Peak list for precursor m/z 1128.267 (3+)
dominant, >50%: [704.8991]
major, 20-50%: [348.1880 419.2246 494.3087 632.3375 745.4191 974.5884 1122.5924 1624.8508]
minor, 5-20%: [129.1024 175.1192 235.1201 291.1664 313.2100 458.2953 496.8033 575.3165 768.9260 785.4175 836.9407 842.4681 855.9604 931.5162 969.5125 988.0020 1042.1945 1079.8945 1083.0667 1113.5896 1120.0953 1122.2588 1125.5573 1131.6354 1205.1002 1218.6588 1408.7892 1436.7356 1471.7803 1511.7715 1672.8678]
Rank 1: RRPTPATLVLTSDQSSPEIDEDRIPNPHLK
ID confidence: 0.90
Next best: none
Molecular formula: C145H240N44O49 | Theoretical neutral mass: 3381.7641 Da | Matched intensity: 49% | Protein: Protein phosphatase 1 regulatory subunit 1A (PPP1R1A, Q13522) | Location: 32-61
Interpreted peaks: {"y1-H2O": 129.10, "PH internal": 235.12, "b2": 313.21, "y4": 494.31, "b9^2+": 496.80, "b13^2+": 704.90, "b14^2+": 768.93, "y14^2+": 836.94, "b16^2+": 855.96, "y8": 974.59, "y17^2+": 988.00, "b20^2+": 1083.07, "precursor-H2O^3+": 1122.26, "precursor-NH3^3+": 1122.59, "b22^2+": 1205.10, "y10": 1218.66, "b13": 1408.79, "y26^2+": 1436.74, "y14": 1672.87}
Probable second peptide in the scan: ALSEEVRPQDTVSVIGGVAGGSK/2 at m/z 1128.60, with y3 291.17, y4 348.19, y5 419.22, y7 575.32, y8 632.34, y9 745.42, b7 785.42, y11 931.52, b10 1125.56, y13 1131.64, y16 1471.78, b14 1511.77, b15 1624.85

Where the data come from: Sampled organism(s): Homo sapiens. Sample conditions: clinical group: histologically normal; time: fetal; material: brain; extract: basic reversed-phase peptide fractionation; method: basic reversed-phase fractionation, LTQ Orbitrap Elite; fraction: 12. Digestion of the proteins employed trypsin. Dissociation method: HCD.